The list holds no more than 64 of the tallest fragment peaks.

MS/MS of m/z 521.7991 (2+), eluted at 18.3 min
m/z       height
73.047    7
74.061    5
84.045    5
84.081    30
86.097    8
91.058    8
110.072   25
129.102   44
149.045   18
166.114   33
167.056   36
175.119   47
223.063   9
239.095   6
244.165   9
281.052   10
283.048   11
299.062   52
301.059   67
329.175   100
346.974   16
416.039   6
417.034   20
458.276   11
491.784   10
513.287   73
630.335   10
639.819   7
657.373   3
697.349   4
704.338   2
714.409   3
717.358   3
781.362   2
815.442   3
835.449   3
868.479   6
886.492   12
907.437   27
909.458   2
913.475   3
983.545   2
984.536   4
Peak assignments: 84.081 immonium K-NH3, 175.119 y1, 513.287 prec-NH3^2, 630.335 y6, 657.373 b6, 714.409 b7, 815.442 y8, 868.479 b9, 886.492 y9
ID: RAGKPFGPGR 0.99
Calculated mass: 1041.5832 Da | Precursor mass error: +0.4 ppm | Explained intensity: 24% | Bonds covered: 6 of 9 | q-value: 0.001 | Species: Mus musculus

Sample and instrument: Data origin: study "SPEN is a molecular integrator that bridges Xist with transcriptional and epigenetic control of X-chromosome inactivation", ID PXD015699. Organism of origin: Mus musculus. Proteolysis was carried out with trypsin. MS2 spectra: HCD, acquired on Q Exactive HF-X.